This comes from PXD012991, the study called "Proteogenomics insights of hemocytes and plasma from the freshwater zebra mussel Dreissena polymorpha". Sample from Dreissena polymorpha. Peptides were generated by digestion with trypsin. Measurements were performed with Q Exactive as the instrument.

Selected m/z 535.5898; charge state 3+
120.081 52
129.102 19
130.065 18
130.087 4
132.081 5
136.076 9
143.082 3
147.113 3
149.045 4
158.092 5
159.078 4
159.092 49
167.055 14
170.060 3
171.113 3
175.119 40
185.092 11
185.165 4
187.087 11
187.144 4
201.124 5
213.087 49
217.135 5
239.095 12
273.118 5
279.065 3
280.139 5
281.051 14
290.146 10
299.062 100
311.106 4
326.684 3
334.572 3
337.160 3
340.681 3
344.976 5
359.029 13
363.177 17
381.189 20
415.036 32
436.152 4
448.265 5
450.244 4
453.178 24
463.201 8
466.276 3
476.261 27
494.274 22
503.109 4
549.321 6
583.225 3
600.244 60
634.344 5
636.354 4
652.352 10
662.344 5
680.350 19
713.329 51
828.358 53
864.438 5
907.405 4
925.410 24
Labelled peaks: 175.119 y1, 290.146 y2, 453.178 y3, 600.244 y4, 713.329 y5, 828.358 y6, 925.410 y7, 143.082 b2, 280.139 b3, 381.189 b4, 494.274 b5, 680.350 b6, 340.681 b6^2, 158.092 y1-17, 273.118 y2-17, 436.152 y3-17, 583.225 y4-17, 907.405 y7-18, 363.177 b4-18, 476.261 b5-18, 662.344 b6-18, 466.276 a5, 185.092 int(PD-28), 213.087 int(PD), 279.065 int(M(diox)D), 311.106 int(FM(diox)), 120.081 imm F, 159.092 imm W
Candidate peptides: {"AAHTLWPDLFM(diox)DR": "strong, 90%"}
Molecular formula: C72H105N19O21S; Monoisotopic mass: 1603.7453 Da; Observed mass: 1603.748 Da; Residues whose order the peaks leave open: none